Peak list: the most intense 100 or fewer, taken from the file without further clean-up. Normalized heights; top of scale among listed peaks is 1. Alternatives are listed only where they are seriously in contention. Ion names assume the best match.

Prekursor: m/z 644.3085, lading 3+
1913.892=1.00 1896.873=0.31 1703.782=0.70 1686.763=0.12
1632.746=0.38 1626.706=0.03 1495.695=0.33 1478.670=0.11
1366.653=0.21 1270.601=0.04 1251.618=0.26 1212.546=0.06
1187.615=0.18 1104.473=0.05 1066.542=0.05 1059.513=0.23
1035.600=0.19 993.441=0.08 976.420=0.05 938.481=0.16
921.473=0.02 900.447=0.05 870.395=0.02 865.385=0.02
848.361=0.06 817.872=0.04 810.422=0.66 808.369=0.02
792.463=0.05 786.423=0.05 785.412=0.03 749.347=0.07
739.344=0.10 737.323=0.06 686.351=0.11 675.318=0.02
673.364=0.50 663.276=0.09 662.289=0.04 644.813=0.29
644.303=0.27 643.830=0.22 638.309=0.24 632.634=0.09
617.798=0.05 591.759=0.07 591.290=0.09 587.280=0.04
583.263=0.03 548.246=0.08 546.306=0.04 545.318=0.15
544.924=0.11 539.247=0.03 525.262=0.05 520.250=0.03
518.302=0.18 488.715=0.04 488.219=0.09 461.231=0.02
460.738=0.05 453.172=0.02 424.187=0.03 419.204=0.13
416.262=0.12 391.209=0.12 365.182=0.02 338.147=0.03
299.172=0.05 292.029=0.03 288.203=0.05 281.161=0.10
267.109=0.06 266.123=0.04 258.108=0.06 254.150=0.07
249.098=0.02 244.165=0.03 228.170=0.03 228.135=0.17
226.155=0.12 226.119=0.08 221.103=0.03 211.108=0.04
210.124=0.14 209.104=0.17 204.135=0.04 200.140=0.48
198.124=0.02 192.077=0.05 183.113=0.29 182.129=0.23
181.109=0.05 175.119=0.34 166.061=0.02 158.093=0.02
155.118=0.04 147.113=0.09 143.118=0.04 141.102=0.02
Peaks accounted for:
y1+ 175.119
y2+ 288.203
y3+ 416.262
y5+ 673.364
y6+ 810.422
y7+ 938.481
y8+ 1066.542
y10+ 1251.618
y11+ 1366.653
y12+ 1495.695
y13+ 1632.746
y13+++ 544.924
y14+ 1703.782
b2+ 228.135
b3+ 299.172
b7+ 737.323
b8+ 865.385
b9+ 993.441
y1-NH3+ 158.093
y7-H2O++ 460.738
y7-NH3++ 461.231
y8-NH3++ 525.262
y10-NH3++ 617.798
y11-NH3++ 675.318
y12-NH3+ 1478.670
y12-H2O++ 739.344
y13-NH3++ 808.369
y14-NH3+ 1686.763
b2-H2O+ 210.124
b2-NH3+ 211.108
b3-H2O+ 281.161
b4-NH3+ 419.204
b5-NH3+ 548.246
b6-H2O+ 662.289
b6-NH3+ 663.276
b8-NH3+ 848.361
b8-H2O++ 424.187
b9-NH3+ 976.420
b9-H2O++ 488.219
b10-NH3+ 1104.473
b15-NH3++ 870.395
a2+ 200.140
parent-H2O+++ 638.309
internal AH-CO 181.109
internal AH 209.104
internal HE-H2O 249.098
internal QE 258.108
internal QH 266.123
internal HE 267.109
internal AHE 338.147
internal AHED 453.172
Potential peptides:
1) QVAHEDGQQQHQEQLR: high
PTMs: none
Molecular formula: C78H123N29O29
Calculated monoisotopic mass: 1929.9041 Da
Error: -0.2 ppm
Backbone bonds with an ion: 13 of 15
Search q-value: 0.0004
Taxon: Mus musculus
Precursor neutral mass: 1929.904 Da
Residues the ladder does not order: Q1-V2, Q12-E13

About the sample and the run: Sample origin: Mus musculus. Cleaved with trypsin. Spectra from timsTOF. The software merged each recognised isotope cluster into one peak at charge 1.